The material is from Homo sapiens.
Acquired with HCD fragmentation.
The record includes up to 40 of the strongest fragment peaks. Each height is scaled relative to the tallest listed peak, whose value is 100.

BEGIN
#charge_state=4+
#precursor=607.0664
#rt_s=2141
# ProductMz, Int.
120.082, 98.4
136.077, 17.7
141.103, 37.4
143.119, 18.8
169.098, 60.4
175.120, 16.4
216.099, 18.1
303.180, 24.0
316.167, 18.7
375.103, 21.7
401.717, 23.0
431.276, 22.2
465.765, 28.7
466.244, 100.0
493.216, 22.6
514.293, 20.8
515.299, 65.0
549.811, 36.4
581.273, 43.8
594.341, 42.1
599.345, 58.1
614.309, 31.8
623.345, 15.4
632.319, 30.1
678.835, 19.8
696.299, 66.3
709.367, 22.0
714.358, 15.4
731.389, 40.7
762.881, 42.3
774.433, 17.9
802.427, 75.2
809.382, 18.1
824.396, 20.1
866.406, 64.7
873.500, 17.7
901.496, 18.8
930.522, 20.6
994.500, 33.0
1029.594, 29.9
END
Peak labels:
mz,ion
175.120,y(1)
303.180,y(3)
466.244,y(4)
581.273,y(5)
696.299,y(6)
809.382,y(7)
866.406,y(8)
930.522,b(8)
465.765,b(8)^2
1029.594,b(9)
515.299,b(9)^2
599.345,b(11)^2
141.103,internal PA-28
169.098,internal PA
216.099,internal SQ
316.167,internal PAF
120.082,imm(F)
136.077,imm(Y)
Match: KQRPYSVAVPAFSQGLDDYGAR
Assignment confidence: 90%
Mods: none
Elemental formula: C108H165N31O33
Monoisotopic mass: 2424.2186 Da
Error: +7.4 ppm
Matched intensity: 56%
Cleavages seen: 10 of 21
From protein: BAR/IMD domain-containing adapter protein 2 (BAIAP2, Q9UQB8)
Residues: 487-508
Order not fixed by the main ion series: K1-A8, P10-A11, F12-Q14, G20-A21